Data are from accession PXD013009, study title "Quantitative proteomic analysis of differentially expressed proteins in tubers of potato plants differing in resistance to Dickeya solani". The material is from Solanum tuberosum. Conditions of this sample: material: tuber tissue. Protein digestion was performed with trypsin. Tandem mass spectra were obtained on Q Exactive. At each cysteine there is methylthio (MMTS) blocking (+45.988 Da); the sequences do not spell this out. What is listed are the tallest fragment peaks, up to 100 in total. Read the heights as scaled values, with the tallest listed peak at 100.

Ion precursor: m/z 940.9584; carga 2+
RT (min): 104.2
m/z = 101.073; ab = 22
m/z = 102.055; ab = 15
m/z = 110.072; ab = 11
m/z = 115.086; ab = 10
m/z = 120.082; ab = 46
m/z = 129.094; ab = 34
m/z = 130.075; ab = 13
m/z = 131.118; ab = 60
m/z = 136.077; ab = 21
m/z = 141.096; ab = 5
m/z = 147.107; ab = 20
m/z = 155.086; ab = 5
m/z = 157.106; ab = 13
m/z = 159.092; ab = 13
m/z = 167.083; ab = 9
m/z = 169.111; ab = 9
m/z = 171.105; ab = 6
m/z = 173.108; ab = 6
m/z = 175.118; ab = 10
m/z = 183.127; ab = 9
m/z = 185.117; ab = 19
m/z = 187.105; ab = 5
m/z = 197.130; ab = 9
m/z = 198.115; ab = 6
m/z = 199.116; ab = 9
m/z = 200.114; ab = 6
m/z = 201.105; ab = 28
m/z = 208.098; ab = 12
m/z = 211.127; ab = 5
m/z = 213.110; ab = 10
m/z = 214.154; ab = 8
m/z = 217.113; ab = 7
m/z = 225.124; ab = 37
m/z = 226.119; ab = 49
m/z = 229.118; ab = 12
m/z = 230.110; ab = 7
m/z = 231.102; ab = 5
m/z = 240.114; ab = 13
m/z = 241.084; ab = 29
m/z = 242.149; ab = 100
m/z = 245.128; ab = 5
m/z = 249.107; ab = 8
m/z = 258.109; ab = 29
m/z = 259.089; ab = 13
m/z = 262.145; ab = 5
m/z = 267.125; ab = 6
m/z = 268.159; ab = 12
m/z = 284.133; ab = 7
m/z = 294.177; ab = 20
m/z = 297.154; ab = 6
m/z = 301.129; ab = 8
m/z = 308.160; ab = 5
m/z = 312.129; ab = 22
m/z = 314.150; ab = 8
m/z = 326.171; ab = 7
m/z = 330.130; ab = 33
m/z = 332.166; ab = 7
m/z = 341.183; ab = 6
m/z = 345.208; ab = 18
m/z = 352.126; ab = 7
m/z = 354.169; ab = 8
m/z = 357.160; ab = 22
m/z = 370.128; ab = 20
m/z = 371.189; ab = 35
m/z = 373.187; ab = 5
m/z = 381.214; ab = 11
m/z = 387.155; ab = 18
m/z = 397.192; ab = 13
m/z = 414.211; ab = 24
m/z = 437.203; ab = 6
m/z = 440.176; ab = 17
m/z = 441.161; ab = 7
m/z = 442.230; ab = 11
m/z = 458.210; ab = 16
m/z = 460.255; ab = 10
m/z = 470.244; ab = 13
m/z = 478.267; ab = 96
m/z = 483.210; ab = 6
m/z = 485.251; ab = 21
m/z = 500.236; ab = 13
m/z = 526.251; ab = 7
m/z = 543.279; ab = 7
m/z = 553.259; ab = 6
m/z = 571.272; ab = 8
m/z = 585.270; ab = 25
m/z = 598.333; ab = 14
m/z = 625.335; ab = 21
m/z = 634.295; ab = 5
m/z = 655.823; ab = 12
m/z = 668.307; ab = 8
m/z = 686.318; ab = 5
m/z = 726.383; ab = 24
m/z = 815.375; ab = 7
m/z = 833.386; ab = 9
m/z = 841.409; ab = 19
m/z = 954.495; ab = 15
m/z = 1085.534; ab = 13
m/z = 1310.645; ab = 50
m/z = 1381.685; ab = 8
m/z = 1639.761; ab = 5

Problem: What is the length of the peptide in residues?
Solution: Length: 16 residues.

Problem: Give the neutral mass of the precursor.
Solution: M = (m/z − 1.00728) × 2 = 1879.902 Da.

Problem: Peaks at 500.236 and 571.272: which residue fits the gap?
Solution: With a residue mass of 71.037, alanine (A) matches the gap of 71.036.

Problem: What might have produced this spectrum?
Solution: LQEEAPQMLDTFPSFK
Posterior probability: 99%

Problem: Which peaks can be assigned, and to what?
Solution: 102.06 [imm(E)]; 120.08 [imm(F)]; 214.15 [a2]; 225.12 [b2-NH3]; 242.15 [b2]; 294.18 [y2]; 297.15 [internal APQ]; 330.13 [internal EEA]; 354.17 [b3-NH3]; 357.16 [internal PQM]; 371.19 [b3]; 381.21 [y3]; 460.26 [y4-H2O]; 470.24 [internal PQML]; 478.27 [y4]; 483.21 [b4-NH3]; 500.24 [b4]; 543.28 [a5]; 553.26 [b5-H2O]; 571.27 [b5]; 585.27 [internal PQMLD]; 625.34 [y5]; 655.82 [y11++]; 686.32 [internal PQMLDT]; 726.38 [y6]; 841.41 [y7]; 954.50 [y8]; 1085.53 [y9]; 1310.65 [y11]; 1381.69 [y12]; 1639.76 [y14]

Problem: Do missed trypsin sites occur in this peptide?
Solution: No missed cleavages.